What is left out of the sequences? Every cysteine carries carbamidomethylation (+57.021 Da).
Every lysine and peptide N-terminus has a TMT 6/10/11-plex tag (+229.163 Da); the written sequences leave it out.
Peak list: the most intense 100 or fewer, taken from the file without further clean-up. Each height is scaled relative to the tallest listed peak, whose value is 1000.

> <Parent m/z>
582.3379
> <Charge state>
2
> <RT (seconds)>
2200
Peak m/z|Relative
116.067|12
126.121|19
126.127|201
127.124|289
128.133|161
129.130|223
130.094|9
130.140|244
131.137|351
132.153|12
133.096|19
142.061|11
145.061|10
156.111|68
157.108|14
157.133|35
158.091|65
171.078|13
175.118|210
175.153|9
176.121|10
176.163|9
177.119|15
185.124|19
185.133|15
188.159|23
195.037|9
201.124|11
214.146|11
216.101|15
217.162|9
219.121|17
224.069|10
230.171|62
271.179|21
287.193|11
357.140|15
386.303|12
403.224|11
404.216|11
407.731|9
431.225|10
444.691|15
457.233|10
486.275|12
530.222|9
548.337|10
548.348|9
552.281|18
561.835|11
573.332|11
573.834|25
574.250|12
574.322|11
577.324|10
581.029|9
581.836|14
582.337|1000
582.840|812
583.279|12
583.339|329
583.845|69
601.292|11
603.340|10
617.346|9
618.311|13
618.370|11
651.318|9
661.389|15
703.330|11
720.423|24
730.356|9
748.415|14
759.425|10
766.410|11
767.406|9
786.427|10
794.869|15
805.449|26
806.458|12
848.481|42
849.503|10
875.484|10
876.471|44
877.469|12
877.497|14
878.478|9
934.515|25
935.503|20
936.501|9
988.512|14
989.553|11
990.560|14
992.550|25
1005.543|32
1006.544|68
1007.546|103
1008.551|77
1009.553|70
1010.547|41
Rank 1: GLFNSGALR, probability 99%
Modified residues: only the fixed ones; Molecular formula: C49[13C]4H87N14[15N]O14; Monoisotopic mass: 1162.6661 Da; Cleavages seen: 7 of 8; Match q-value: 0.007; Protein: BPI/LBP/CETP N-terminal domain protein (HaLaN_04885, A0A699YK95); Location: 315-323; Neutral mass: 1162.661 Da
Peaks accounted for:
126.121 → tag reporter
126.127 → tag reporter
127.124 → tag reporter
128.133 → tag reporter
129.130 → tag reporter
130.140 → tag reporter
131.137 → tag reporter
157.108 → y1-H2O
158.091 → y1-NH3
175.118 → y1
176.121 → y1 13C
216.101 → internal SGA
230.171 → whole tag
271.179 → y2-NH3
287.193 → b1
486.275 → y5-NH3
573.332 → parent-H2O 2+
573.834 → parent-NH3 2+
617.346 → y6
661.389 → b4
720.423 → a5
748.415 → b5
805.449 → b6
806.458 → b6 13C
848.481 → a7
876.471 → b7
877.469 → b7 13C
877.497 → y8
878.478 → b7 13C2
989.553 → b8

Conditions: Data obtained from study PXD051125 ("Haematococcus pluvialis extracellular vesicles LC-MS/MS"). The sample: organism: Haematococcus pluvialis; material: extracellular vesicles from culture medium; treatment: high light (350 µmol/m2/s) and sodium acetate (45 mM) stress; extract: exosome protein extraction kit, tryptic peptides; method: TMT labelling, HPLC fractionation, LC-MS/MS. Peptides were produced with trypsin as the protease.